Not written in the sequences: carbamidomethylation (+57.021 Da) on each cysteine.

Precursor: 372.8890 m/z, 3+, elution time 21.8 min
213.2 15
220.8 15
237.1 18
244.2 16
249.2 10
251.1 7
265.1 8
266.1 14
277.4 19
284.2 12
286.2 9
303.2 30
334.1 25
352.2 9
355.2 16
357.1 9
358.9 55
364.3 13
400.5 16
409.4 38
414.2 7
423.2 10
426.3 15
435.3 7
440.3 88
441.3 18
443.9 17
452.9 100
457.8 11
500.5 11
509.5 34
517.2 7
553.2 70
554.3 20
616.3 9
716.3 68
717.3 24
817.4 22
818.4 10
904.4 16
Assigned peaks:
m/z 303.2: y2 +KR
m/z 440.3: y3 +H
m/z 220.8: y3++
m/z 553.2: y4 +L
m/z 277.4: y4++
m/z 716.3: y5 +Y
m/z 358.9: y5++
m/z 817.4: y6 +T
m/z 409.4: y6++
m/z 904.4: y7 +S
m/z 452.9: y7++
m/z 509.5: y8++ +L
m/z 213.2: b2 +VL
m/z 286.2: y2-NH3
m/z 423.2: y3-NH3
m/z 441.3: y3 13C
m/z 554.3: y4 13C
m/z 717.3: y5 13C
m/z 818.4: y6 13C
Best candidate: VLSTYLHKR (high)
Modified residues: none; Calculated mass: 1115.6451 Da; Error: +0.0 ppm; Matched intensity: 72%; Source protein: 3-oxo-glucose-6-phosphate:glutamate aminotransferase (ntdA, O07566); Position in protein: 109-117; Protein's organism: Bacillus subtilis; Observed mass: 1115.645 Da

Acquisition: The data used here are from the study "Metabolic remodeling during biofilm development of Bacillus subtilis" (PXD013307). The sample originates from Bacillus subtilis subsp. subtilis NCIB 3610 = ATCC 6051 = DSM 10. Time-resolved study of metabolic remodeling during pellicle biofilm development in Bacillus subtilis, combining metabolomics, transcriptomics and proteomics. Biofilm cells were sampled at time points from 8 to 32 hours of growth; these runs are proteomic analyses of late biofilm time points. The sample: strain: NCIB 3610; material: pellicle biofilm cells; time: 28 h. enzyme=trypsin. Which fragmentation method? HCD. Fragments were measured at unit resolution, so match them within 0.5 m/z.